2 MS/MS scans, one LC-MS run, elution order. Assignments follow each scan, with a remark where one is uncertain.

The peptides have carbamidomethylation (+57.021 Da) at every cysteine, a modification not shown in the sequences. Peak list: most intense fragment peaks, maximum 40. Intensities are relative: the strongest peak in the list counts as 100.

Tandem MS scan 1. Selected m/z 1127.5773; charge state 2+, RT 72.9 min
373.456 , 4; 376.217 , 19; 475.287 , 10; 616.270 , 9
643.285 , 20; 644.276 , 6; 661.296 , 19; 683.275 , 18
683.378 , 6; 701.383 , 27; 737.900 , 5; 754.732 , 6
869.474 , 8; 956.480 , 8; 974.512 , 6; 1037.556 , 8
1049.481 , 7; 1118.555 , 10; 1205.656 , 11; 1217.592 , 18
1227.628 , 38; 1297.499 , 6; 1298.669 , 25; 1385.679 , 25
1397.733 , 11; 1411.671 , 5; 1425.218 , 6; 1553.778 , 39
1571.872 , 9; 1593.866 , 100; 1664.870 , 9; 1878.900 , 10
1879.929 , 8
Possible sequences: no reliable match

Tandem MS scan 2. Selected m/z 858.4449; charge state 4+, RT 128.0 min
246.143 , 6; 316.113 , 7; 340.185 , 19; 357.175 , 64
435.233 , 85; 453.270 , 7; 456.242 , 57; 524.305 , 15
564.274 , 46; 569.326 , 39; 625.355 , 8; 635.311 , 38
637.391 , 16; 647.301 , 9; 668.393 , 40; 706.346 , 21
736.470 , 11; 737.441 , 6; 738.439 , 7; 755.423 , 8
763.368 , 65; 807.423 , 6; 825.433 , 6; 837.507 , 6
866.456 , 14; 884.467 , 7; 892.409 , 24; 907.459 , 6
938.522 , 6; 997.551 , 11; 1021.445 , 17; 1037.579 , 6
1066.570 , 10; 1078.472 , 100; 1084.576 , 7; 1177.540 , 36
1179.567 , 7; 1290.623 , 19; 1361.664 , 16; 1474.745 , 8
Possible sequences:
- DIQVLVSELSMVEATPELLALVGEEGAAEPYR isolated at M+2, 0.99
Share of listed intensity explained: 91% | Taxon: Escherichia coli
Peak identities: y3 435.233, y4 564.274, y5 635.311, y6 706.346, y7 763.368, y8 892.409, y9 1021.445, y10 1078.472, y11 1177.540, y12 1290.623, y13 1361.664, y14 1474.745, y17^2 907.459, b3 357.175, b4 456.242, b5 569.326, b6 668.393, b7 755.423, b8 884.467, b9 997.551, b10 1084.576, b8-H2O 866.456, b10-H2O 1066.570, int GEE 316.113, int PEL 340.185, int PELL 453.270, int PELLA 524.305, int PELLAL 637.391

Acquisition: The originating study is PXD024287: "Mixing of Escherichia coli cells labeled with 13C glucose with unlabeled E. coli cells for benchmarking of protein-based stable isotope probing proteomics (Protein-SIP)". The sample is from Escherichia coli. Conditions of this sample: strain: K-12; material: cell pellet; medium: M9 minimal medium with glucose. Protease used: trypsin. These are HCD spectra acquired on Q Exactive Plus.